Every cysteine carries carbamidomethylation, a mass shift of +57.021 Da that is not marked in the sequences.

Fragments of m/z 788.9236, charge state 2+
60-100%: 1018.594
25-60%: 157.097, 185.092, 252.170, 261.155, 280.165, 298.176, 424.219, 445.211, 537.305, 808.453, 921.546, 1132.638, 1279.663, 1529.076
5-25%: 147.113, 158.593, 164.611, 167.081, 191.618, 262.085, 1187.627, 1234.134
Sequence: (+26.02)-ASIM(+15.99)NPLGTILYGGK
Certainty: 0.90
Modified residues: an acetaldehyde adduct on the N-terminus and oxidation on M4
Share of listed intensity explained: 82%
Backbone bonds with an ion: 10 of 14
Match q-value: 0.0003
Organism: Flavobacterium johnsoniae
Precursor neutral mass: 1575.833 Da
Peak identities: y1 = 147.11; y3 = 261.16; y4 = 424.22; y5 = 537.31; y8 = 808.45; y9 = 921.55; y10 = 1018.59; y11 = 1132.64; y12 = 1279.66; b2 = 185.09; b3 = 298.18; b4 = 445.21; b2-H2O = 167.08; b3-H2O = 280.17; a2 = 157.10; M(+15.99)N internal = 262.09

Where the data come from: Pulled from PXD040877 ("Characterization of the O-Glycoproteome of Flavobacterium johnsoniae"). organism=Flavobacterium johnsoniae UW101. The sample: strain: UW101; extract: SDS-PAGE gel bands, trypsin digest. Protein cleavage by trypsin. The data come from Orbitrap Fusion Lumos.